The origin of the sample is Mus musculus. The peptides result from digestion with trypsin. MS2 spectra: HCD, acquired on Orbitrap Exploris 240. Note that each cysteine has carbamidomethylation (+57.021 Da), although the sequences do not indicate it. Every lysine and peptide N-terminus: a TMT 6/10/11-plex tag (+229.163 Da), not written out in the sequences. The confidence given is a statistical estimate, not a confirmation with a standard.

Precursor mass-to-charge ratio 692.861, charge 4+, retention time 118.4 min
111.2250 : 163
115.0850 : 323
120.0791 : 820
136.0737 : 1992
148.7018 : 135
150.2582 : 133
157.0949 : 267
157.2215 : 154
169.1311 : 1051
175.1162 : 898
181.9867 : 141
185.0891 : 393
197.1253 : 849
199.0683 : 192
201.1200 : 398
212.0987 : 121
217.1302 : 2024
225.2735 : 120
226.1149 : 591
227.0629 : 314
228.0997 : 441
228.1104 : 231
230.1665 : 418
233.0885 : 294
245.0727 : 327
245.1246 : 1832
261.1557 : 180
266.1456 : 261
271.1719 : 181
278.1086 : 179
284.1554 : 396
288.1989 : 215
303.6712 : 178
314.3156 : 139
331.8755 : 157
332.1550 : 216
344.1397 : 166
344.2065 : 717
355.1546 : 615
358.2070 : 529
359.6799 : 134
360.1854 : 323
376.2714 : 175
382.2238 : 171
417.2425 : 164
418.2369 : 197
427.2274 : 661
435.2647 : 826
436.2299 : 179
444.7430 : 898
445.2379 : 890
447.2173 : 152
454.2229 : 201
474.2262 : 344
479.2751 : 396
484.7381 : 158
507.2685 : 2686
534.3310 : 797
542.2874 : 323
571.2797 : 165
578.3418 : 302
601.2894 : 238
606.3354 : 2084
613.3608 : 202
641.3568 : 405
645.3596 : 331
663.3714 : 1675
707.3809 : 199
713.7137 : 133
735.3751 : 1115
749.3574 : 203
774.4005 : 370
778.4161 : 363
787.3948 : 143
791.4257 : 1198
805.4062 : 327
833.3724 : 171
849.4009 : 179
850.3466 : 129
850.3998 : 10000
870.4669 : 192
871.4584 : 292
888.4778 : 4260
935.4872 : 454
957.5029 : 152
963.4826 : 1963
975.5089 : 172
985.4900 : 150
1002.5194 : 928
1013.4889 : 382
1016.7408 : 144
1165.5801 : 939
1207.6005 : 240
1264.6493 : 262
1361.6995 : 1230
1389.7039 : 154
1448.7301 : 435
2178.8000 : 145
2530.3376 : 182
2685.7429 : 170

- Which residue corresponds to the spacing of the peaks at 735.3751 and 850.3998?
  Difference 115.0247, in line with aspartate (D) (residue mass 115.0269).

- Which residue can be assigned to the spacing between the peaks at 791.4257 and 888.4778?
  Peak-to-peak difference 97.0521; matches proline (P), residue mass 97.0528.

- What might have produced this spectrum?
  NYVEDIPFLSPVYNPQEVFIR - confident

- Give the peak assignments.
  b5 (850.3998), y7 (888.4778), b2 (507.2685), b3 (606.3354), internal-PF-CO (217.1302), immonium Y (136.0737), b6 (963.4826), internal-PF (245.1246), y5 (663.3714), y11 (1361.6995), y6 (791.4257), b4 (735.3751), internal-PV-CO (169.1311), y9 (1165.5801), y8 (1002.5194), y7++ (444.7430), y1 (175.1162), internal-PFLS (445.2379), internal-PV (197.1253), y3 (435.2647), immonium F (120.0791), y4 (534.3310), b1 (344.2065), internal-PQE (355.1546), internal-PQ (226.1149), internal-IPF (358.2070), a6 (935.4872), y12 (1448.7301), tag ion (230.1665), internal-PFLSPV (641.3568), internal-LS (201.1200), a2 (479.2751), internal-SPV (284.1554), internal-SP (185.0891), y6-NH3 (774.4005), internal-PVYN (474.2262), y5-H2O (645.3596), internal-ED (245.0727), internal-PVY (360.1854), internal-PFLSP (542.2874), internal-ED-H2O (227.0629), a3 (578.3418), y7-NH3 (871.4584), internal-SP-CO (157.0949), y10 (1264.6493), internal-SPV-H2O (266.1456), b8 (1207.6005), internal-PQEVF (601.2894), y2 (288.1989), internal-PQEV (454.2229), a4 (707.3809), y3-NH3 (418.2369), y7-H2O (870.4669), y2-NH3 (271.1719), internal-FL (261.1557), y7-NH3++ (436.2299), internal-YN (278.1086), b5-NH3 (833.3724), internal-VED (344.1397), internal-PVYNP (571.2797), b10-H2O (1389.7039), internal-SPVY (447.2173), y8-NH3 (985.4900), internal-NP (212.0987)